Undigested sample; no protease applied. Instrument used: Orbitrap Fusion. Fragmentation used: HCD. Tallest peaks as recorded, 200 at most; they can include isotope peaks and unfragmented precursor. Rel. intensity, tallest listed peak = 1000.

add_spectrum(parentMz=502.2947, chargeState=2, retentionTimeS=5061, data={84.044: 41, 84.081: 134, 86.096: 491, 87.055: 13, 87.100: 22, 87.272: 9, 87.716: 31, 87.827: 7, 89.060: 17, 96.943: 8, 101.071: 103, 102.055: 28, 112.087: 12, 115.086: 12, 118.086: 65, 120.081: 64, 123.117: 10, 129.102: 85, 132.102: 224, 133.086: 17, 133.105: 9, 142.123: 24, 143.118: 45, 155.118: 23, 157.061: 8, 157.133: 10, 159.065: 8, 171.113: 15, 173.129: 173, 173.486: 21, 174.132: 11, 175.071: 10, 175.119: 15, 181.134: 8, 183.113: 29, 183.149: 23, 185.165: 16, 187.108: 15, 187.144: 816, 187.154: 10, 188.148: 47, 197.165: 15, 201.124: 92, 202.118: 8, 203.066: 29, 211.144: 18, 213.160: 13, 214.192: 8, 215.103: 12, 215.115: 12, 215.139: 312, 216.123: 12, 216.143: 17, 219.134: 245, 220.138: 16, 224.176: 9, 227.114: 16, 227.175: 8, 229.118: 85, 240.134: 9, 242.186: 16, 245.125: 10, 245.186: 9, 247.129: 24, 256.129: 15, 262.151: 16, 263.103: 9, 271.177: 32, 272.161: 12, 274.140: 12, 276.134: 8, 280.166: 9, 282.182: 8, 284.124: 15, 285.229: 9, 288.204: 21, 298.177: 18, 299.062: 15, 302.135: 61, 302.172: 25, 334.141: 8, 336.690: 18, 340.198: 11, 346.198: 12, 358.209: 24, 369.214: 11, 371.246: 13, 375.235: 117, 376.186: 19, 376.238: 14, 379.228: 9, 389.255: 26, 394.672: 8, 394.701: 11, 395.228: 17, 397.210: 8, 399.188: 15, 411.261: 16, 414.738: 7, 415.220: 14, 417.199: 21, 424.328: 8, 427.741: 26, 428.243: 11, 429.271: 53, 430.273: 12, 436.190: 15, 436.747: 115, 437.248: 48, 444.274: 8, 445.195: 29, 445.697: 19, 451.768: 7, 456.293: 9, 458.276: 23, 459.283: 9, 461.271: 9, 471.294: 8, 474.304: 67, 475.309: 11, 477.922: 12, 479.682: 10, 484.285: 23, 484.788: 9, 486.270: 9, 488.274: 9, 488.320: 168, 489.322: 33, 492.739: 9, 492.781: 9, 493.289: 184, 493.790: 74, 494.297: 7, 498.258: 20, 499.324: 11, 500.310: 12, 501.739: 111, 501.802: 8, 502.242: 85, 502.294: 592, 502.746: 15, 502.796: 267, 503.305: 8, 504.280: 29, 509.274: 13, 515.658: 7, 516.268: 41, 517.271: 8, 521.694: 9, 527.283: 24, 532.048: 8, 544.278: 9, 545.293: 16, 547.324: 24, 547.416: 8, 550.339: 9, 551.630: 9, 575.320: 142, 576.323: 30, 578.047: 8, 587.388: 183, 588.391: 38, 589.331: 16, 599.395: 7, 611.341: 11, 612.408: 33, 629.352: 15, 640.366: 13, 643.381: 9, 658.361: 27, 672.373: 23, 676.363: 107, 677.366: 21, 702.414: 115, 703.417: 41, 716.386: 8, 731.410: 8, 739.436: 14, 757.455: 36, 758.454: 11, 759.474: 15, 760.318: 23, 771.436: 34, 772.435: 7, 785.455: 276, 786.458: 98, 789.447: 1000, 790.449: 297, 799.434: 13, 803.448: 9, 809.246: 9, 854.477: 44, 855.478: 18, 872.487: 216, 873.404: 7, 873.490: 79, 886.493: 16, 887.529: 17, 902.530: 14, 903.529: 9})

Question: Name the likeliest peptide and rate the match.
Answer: TLSDVLSRL (99%)

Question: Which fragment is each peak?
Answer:
| m/z | ion |
|---|---|
| 132.102 | y1 |
| 288.204 | y2 |
| 375.235 | y3 |
| 488.320 | y4 |
| 587.388 | y5 |
| 702.414 | y6 |
| 789.447 | y7 |
| 395.228 | y7²⁺ |
| 902.530 | y8 |
| 451.768 | y8²⁺ |
| 215.139 | b2 |
| 302.172 | b3 |
| 417.199 | b4 |
| 516.268 | b5 |
| 629.352 | b6 |
| 716.386 | b7 |
| 872.487 | b8 |
| 436.747 | b8²⁺ |
| 271.177 | y2-NH3 |
| 358.209 | y3-NH3 |
| 471.294 | y4-NH3 |
| 771.436 | y7-H2O |
| 399.188 | b4-H2O |
| 498.258 | b5-H2O |
| 611.341 | b6-H2O |
| 854.477 | b8-H2O |
| 427.741 | b8-H2O²⁺ |
| 187.144 | a2 |
| 488.274 | a5 |
| 493.289 | precursor-H2O²⁺ |
| 502.294 | precursor²⁺ |
| 173.129 | LS-CO internal |
| 175.071 | SD-CO internal |
| 183.113 | LS-H2O internal |
| 185.165 | VL-CO internal |
| 187.108 | DV-CO internal |
| 201.124 | LS internal |
| 203.066 | SD internal |
| 213.160 | VL internal |
| 215.103 | DV internal |
| 284.124 | SDV-H2O internal |
| 302.135 | SDV internal |
| 415.220 | LSDV internal |
| 456.293 | VLSR internal |
| 86.096 | imm(L/I) |
| 112.087 | imm(R-NH3) |
| 87.100 | imm(L/I) 13C |
| 133.105 | y1 13C |
| 174.132 | LS-CO internal 13C |
| 188.148 | a2 13C |
| 216.143 | b2 13C |
| 376.238 | y3 13C |
| 428.243 | b8-H2O²⁺ 13C |
| 437.248 | b8²⁺ 13C |
| 489.322 | y4 13C |
| 493.790 | precursor-H2O²⁺ 13C |
| 502.796 | precursor²⁺ 13C |
| 517.271 | b5 13C |
| 588.391 | y5 13C |
| 703.417 | y6 13C |
| 772.435 | y7-H2O 13C |
| 790.449 | y7 13C |
| 855.478 | b8-H2O 13C |
| 873.490 | b8 13C |
| 903.529 | y8 13C |
Another precursor seems to contribute: KLFDAPLSI, charge 2, m/z 502.30; its peaks: y2 219.134, b2 242.186, b3 389.255, y4 429.271, y5 500.310, b4 504.280, b5 575.320, b6 672.373, b7 785.455